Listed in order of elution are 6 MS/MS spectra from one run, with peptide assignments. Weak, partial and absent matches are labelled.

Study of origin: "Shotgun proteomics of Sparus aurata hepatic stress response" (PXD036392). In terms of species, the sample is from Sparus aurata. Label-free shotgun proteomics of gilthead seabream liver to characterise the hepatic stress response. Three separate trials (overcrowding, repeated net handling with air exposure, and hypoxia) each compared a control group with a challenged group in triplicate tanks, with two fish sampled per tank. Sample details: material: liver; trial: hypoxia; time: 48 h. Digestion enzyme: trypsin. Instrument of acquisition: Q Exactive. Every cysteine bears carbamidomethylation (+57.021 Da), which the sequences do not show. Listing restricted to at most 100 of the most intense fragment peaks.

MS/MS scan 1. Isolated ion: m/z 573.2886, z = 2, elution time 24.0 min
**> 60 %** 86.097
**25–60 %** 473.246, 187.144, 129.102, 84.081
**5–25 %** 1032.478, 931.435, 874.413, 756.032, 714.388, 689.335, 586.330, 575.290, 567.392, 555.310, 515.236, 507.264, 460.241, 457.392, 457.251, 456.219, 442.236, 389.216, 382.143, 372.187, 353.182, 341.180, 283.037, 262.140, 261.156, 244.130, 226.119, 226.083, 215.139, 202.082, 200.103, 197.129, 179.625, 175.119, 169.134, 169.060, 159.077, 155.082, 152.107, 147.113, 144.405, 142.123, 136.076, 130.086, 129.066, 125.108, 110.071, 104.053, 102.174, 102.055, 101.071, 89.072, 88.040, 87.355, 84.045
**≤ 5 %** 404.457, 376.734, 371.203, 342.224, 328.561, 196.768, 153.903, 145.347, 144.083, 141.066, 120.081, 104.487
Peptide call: LTGGQNWQNK
Confidence: firm
Annotation: 84.045 Imm-Q-NH3, 84.081 Imm-K-NH3, 86.097 Imm-L/I, 101.071 Imm-Q, 129.102 y1-H2O, 130.086 y1-NH3, 147.113 y1, 187.144 a2, 197.129 b2-H2O, 215.139 b2, 244.130 y2-NH3, 261.156 y2, 371.203 y3-H2O, 372.187 y3-NH3, 389.216 y3, 575.290 y4, 689.335 y5, 874.413 y7, 931.435 y8, 1032.478 y9

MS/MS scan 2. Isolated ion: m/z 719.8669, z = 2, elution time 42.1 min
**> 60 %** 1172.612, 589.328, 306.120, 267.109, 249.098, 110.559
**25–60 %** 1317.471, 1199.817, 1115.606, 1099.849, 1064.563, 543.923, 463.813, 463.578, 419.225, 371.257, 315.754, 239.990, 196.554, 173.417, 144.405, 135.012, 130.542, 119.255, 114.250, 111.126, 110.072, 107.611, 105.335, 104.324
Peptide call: EHGLGDQIGLGSQK
Confidence: good
Annotation: 110.072 Imm-H, 249.098 b2-H2O, 267.109 b2, 306.120 b3-H2O, 419.225 y4, 589.328 y6, 1115.606 y11

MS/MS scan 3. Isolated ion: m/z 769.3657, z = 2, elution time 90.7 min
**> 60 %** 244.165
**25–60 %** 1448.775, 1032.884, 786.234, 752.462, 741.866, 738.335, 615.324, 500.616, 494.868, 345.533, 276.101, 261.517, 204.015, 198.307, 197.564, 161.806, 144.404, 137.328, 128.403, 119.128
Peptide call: M[Oxidation]QSNSDLEM[Oxidation]LIPK
Confidence: tentative
Annotation: 244.165 y2, 276.101 b2

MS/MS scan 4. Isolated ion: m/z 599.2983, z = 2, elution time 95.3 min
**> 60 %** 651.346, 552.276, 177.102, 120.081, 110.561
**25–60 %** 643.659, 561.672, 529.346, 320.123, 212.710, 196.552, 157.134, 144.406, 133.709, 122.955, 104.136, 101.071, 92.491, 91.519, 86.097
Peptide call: GFDVQVFETR
Confidence: good
Annotation: 101.071 Imm-Q, 120.081 Imm-F, 177.102 a2, 320.123 b3, 552.276 y4, 651.346 y5

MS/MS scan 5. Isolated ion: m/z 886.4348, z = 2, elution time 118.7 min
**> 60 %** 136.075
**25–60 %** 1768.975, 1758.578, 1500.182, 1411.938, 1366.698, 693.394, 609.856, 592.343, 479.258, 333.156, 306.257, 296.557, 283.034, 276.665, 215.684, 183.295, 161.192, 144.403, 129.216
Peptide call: GGAYGPFNTDVTLAFNK
Confidence: good
Annotation: 136.075 Imm-Y, 333.156 AFN internal, 479.258 y4, 592.343 y5, 693.394 y6, 1366.698 y12

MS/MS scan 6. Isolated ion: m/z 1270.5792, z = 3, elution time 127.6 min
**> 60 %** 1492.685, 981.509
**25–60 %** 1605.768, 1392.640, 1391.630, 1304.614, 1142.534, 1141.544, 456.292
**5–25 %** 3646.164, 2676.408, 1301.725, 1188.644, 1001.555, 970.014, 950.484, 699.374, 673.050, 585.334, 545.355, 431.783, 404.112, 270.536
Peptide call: ELGLSEDNPGVYNGSWGGSGEVITSYCPANNEPIAR
Confidence: good
Annotation: 456.292 y4, 585.334 y5, 699.374 y6, 981.509 y9, 1141.544 y10, 1304.614 y11, 1391.630 y12, 1392.640 y12 iso1, 1492.685 y13, 1605.768 y14